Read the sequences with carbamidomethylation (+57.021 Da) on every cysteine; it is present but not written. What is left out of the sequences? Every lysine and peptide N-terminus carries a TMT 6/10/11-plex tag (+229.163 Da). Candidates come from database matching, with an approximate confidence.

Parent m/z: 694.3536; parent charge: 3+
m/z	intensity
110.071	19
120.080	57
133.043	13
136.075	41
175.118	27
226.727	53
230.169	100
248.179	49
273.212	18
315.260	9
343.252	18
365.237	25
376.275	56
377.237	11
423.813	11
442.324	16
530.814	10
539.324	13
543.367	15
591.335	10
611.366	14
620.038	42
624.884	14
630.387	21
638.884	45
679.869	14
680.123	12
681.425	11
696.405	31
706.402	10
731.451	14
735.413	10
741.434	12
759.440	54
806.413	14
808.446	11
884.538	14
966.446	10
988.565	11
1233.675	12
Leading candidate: IVTSEIDQCLNQEFR (prob. 0.99)
Modifications: only the fixed ones
Elemental formula: C86[13C]4H146N23[15N]O30S
Calculated monoisotopic mass: 2080.0462 Da
Matched intensity: 38%
Bonds covered: 7 of 14
Observed mass: 2080.039 Da
Ions assigned:
120.080  imm. F
133.043  imm. C(cam)
175.118  y1
230.169  whole tag
315.260  a1
343.252  b1
442.324  b2
543.367  b3
731.451  a5
741.434  b5-H2O
759.440  b5
806.413  y6
966.446  y7

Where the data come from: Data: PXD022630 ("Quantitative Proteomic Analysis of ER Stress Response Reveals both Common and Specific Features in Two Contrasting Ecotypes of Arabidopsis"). The sample was sourced from Arabidopsis thaliana. Recorded for this sample: material: whole seedlings. Proteolysis: trypsin. Setup: Q Exactive, HCD.